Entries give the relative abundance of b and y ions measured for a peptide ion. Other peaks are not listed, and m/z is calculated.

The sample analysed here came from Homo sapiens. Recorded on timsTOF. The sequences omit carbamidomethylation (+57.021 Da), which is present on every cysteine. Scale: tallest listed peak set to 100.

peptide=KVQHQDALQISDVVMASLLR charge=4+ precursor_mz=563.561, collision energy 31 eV
288.203 / 29 [y2]
345.702 / 29 [y6^2]
368.690 / 23 [b6^2]
401.287 / 7 [y3]
404.209 / 82 [b7^2]
460.751 / 30 [b8^2]
488.319 / 74 [y4]
493.288 / 23 [b4]
524.780 / 54 [b9^2]
559.356 / 64 [y5]
581.322 / 58 [b10^2]
621.347 / 24 [b5]
624.838 / 18 [b11^2]
682.352 / 49 [b12^2]
690.397 / 100 [y6]
731.886 / 37 [b13^2]
736.374 / 12 [b6]
789.465 / 33 [y7]
807.411 / 13 [b7]
888.534 / 11 [y8]
920.495 / 24 [b8]
1003.560 / 22 [y9]
1048.553 / 28 [b9]
1090.593 / 26 [y10]

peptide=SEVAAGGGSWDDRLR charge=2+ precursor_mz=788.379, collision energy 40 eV
217.082 / 85 [b2]
316.150 / 62 [b3]
444.304 / 100 [y3]
458.225 / 53 [b5]
559.331 / 48 [y4]
902.400 / 74 [b10]
1017.427 / 89 [b11]
1132.454 / 46 [b12]
1189.571 / 77 [y11]
1288.555 / 24 [b13]

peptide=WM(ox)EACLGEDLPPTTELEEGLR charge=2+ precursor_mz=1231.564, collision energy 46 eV
334.122 / 100 [b2]
345.224 / 97 [y3]
716.394 / 38 [y6]
993.380 / 59 [b8]
1108.407 / 49 [b9]
1221.491 / 83 [b10]
1241.637 / 63 [y11]
1354.721 / 29 [y12]

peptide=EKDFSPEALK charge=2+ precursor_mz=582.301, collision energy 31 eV
260.197 / 34 [y2]
331.234 / 54 [y3]
373.172 / 37 [b3]
460.277 / 56 [y4]
520.240 / 100 [b4]
557.329 / 81 [y5]
607.272 / 31 [b5]
644.361 / 82 [y6]
791.430 / 68 [y7]
833.368 / 39 [b7]
904.405 / 59 [b8]
906.457 / 60 [y8]
1017.489 / 28 [b9]

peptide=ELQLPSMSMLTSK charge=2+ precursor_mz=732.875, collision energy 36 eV
243.134 / 44 [b2]
335.193 / 29 [y3]
371.193 / 67 [b3]
484.277 / 28 [b4]
579.317 / 31 [y5]
666.349 / 13 [y6]
668.361 / 30 [b6]
797.390 / 13 [y7]
884.422 / 32 [y8]
886.434 / 43 [b8]
981.474 / 100 [y9]
1094.558 / 22 [y10]
1130.558 / 26 [b10]
1222.617 / 27 [y11]

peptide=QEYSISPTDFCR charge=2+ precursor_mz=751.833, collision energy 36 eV
258.108 / 100 [b2]
335.150 / 24 [y2]
421.172 / 30 [b3]
482.218 / 20 [y3]
508.204 / 52 [b4]
597.245 / 34 [y4]
621.288 / 20 [b5]
698.293 / 19 [y5]
708.320 / 25 [b6]
795.345 / 56 [y6]
882.377 / 66 [y7]
906.420 / 9 [b8]
995.461 / 29 [y8]
1082.494 / 22 [y9]
1245.557 / 12 [y10]
1328.546 / 21 [b11]

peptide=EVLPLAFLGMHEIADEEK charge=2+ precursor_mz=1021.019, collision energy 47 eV
276.155 / 86 [y2]
342.202 / 100 [b3]
405.198 / 99 [y3]
439.255 / 35 [b4]
520.225 / 63 [y4]
591.262 / 97 [y5]
623.376 / 28 [b6]
770.445 / 71 [b7]
883.529 / 99 [b8]
940.550 / 81 [b9]
970.448 / 34 [y8]
1158.510 / 77 [y10]
1271.594 / 93 [y11]
1418.662 / 58 [y12]
1699.836 / 34 [y15]